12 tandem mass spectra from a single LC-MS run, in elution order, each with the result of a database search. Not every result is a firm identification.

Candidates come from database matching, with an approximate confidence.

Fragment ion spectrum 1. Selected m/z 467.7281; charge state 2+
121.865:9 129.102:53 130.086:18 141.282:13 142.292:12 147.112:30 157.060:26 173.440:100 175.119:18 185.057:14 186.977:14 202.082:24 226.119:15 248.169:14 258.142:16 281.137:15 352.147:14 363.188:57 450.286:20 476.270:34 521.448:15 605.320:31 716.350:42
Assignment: SNQELSEK [fairly high, 95%]
Marked peaks:
363.188  y3
129.102  y1-H2O
716.350  y6-NH3
476.270  y4
605.320  y5
147.112  y1
202.082  b2
130.086  y1-NH3
258.142  y2-H2O
185.057  b2-NH3

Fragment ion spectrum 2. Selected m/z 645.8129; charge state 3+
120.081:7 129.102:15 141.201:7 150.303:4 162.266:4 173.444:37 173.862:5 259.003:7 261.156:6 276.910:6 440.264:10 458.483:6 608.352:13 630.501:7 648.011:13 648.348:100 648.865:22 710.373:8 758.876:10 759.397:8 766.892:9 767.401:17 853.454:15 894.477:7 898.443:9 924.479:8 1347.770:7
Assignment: no peptide assigned

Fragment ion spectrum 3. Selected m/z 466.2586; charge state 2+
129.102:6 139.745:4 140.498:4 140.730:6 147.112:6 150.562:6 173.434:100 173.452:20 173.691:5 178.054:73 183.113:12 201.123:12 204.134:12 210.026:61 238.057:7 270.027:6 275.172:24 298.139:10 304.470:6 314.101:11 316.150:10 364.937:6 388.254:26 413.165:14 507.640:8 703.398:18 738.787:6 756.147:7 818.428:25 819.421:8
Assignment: LDDTVLAGK [high, 98%]
Marked peaks:
388.254  y4
818.428  y8
275.172  y3
703.398  y7
201.123  a2
204.134  y2
316.150  a3
129.102  y1-H2O
147.112  y1

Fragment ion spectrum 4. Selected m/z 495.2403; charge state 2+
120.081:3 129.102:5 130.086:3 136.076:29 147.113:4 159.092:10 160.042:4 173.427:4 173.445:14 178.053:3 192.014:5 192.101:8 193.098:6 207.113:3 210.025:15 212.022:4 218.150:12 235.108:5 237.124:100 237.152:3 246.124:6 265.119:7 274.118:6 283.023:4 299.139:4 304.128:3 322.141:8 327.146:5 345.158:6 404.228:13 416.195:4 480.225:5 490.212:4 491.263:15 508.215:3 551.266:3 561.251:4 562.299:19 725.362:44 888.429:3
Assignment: TPM(+15.99)PGSGQAK [low, 40%]
Marked peaks:
237.124  y5-NH3^2+
218.150  y2
129.102  y1-H2O
147.113  y1
130.086  y1-NH3
888.429  y9

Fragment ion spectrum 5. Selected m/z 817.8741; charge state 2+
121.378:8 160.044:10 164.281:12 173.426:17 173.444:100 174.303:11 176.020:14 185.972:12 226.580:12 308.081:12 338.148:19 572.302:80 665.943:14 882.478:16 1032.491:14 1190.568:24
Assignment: DSLESDSESLPQEAK [low, 60%]
Marked peaks:
572.302  y5
1190.568  y11

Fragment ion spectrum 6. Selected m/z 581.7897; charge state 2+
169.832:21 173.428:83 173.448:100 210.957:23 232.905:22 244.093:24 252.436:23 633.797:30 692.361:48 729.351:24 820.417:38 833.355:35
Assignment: ENVQVGMMVR [fairly high, 90%]
Marked peaks:
692.361  y6
820.417  y7
244.093  b2

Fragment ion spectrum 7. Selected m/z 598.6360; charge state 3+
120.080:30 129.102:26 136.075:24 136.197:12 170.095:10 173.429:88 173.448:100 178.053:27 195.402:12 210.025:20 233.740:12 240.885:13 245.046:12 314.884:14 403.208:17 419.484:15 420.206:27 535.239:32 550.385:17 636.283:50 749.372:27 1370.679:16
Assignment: IKQLEGDFNLTDSGEK [fairly high, 90%]
Marked peaks:
636.283  y6
535.239  y5
120.080  F immonium
749.372  y7
420.206  y4
129.102  y1-H2O

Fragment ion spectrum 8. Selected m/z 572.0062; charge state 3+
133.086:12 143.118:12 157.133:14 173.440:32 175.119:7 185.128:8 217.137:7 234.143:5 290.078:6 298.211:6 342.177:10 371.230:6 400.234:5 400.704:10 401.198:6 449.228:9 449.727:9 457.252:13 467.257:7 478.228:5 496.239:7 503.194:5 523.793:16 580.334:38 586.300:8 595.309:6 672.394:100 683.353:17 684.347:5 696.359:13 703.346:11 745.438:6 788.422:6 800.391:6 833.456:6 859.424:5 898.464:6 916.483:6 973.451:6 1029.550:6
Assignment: no peptide assigned

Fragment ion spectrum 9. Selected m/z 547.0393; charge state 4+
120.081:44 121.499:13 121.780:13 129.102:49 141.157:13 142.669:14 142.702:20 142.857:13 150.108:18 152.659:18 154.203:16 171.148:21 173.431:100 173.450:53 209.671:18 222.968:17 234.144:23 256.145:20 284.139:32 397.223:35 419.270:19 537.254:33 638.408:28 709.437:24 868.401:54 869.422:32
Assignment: LKPWLLEVNHSPSFSTDSK [low, 60%]
Marked peaks:
868.401  y8
129.102  y1-H2O
120.081  F immonium
397.223  internal PWL
537.254  y5
638.408  b5
234.144  y2

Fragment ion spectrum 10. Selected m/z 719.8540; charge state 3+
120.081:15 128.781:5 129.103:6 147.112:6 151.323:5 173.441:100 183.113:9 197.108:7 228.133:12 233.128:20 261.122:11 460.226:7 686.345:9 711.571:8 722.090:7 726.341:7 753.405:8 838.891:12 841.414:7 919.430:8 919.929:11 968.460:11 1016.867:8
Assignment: no peptide assigned

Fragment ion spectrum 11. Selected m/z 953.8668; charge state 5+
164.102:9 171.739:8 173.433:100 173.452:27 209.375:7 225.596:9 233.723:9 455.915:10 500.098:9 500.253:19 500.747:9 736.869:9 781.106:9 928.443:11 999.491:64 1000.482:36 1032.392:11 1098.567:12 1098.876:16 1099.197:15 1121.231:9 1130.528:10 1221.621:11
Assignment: unassigned

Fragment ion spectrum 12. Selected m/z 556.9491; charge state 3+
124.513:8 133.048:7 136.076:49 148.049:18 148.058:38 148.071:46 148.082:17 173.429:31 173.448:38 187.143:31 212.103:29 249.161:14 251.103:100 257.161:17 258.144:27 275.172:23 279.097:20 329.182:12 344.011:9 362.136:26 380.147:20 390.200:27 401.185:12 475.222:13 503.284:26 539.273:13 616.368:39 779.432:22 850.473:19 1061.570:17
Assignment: not identified

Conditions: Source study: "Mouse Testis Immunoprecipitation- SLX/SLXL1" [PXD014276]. The sample was prepared from Mus musculus. Conditions of this sample: material: testis lysate; treatment: SLX/SLXL1 antibody immunoprecipitation. Proteins were subjected to digestion with trypsin. These are HCD spectra.